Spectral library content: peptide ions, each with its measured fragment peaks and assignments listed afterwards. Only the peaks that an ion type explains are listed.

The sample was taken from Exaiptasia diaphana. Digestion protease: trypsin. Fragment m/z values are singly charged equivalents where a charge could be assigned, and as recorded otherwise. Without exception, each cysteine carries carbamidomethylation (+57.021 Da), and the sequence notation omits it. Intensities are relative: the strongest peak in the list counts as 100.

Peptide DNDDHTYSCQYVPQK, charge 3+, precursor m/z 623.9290
(110.072,11.2) H immonium
(129.103,9.0) y1-18
(130.087,4.1) y1-17
(133.044,14.1) C(cam) immonium
(136.076,28.0) Y immonium
(147.113,6.2) y1
(198.124,5.5) int(PQ-28)
(202.083,1.6) a2
(212.067,1.9) b2-18
(213.051,2.7) b2-17
(226.119,35.6) int(PQ)
(230.078,4.2) b2
(248.071,4.2) int(SC)
(253.094,2.1) int(DH)
(257.162,5.9) y2-18
(258.146,10.9) y2-17
(275.172,8.5) y2
(289.097,3.8) int(CQ)
(292.129,1.9) int(QY)
(354.214,4.5) y3-18
(355.198,1.7) y3-17
(372.225,100.0) y3
(452.161,3.2) int(CQY)
(471.293,13.5) y4
(569.197,3.9) a5
(597.193,7.2) b5
(634.358,10.4) y5
(680.230,6.6) b6-18
(681.218,2.9) b6-17
(698.240,12.8) b6
(745.389,7.8) y6-17
(762.417,3.9) y6
(833.307,2.8) a7
(843.289,9.1) b7-18
(861.304,9.1) b7
(930.321,11.6) b8-18
(948.333,7.6) b8
(1090.352,2.9) b9-18
(1108.362,1.7) b9
(1236.432,3.6) b10
Confidence in the match: high

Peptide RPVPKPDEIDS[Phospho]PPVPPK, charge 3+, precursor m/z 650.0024
(129.102,3.5) y1-18
(244.166,6.9) y2
(254.159,3.4) b2
(341.218,44.8) y3
(353.229,3.8) b3
(395.734,2.8) b7^2
(574.307,4.8) b10^2
(617.345,9.4) precursor-98^3
(634.392,8.2) y6
(1216.625,13.8) b11-98
(1509.808,19.3) b14-98
(1607.780,15.5) b14
(1947.995,100.0) precursor
Confidence in the match: high